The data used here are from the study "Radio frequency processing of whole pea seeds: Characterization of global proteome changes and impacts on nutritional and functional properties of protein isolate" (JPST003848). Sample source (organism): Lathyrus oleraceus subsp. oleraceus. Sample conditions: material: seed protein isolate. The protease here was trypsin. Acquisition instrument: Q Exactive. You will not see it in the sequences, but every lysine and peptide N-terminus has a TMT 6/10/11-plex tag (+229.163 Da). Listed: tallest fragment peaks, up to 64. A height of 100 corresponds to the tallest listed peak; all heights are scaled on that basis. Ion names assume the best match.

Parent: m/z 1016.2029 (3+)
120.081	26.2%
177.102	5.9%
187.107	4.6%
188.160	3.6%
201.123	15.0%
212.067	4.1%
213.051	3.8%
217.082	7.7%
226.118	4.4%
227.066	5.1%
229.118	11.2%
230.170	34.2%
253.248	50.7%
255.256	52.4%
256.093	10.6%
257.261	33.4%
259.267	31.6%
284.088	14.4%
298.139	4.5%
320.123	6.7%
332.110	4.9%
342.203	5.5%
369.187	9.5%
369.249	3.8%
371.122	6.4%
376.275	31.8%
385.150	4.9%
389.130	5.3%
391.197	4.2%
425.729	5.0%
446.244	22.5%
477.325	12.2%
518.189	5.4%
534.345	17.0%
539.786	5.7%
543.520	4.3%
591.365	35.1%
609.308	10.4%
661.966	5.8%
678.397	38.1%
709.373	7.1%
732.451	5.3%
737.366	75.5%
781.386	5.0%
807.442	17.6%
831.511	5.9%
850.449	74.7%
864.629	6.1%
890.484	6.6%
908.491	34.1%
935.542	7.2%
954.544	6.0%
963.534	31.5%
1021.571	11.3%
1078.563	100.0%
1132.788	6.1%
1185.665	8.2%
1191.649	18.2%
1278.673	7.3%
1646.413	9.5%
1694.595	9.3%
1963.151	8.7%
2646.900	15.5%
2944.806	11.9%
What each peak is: 376.275 y1, 477.325 y2, 534.345 y3, 591.365 y4, 678.397 y5, 807.442 y6, 908.491 y7, 1021.571 y8, 446.244 b2, 609.308 b3, 737.366 b4, 850.449 b5, 963.534 b6, 1078.563 b7, 1191.649 b8, 1278.673 b9, 890.484 y7-H2O, 709.373 a4, 935.542 a6, 187.107 VS internal, 201.123 IS internal, 217.082 SE internal, 229.118 ID internal, 320.123 DGF internal, 332.110 SED internal, 342.203 LID internal, 389.130 SEDG internal, 391.197 GFVS internal, 120.081 imm. F, 230.170 tag ion
Proposed peptide: TDYQLIDISEDGFVSLLTESGGTK
Confidence: very strong
Chemical formula: C129[13C]8H218N28[15N]2O47 | Calculated monoisotopic mass: 3045.5800 Da | Precursor error: +2.3 ppm | Intensity explained: 65% | Bonds covered: 16 of 23 | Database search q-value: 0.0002 | From protein: Eukaryotic translation initiation factor 5A (KIW84_023727, A0A9D4YDP5) | Measured neutral mass: 3045.587 Da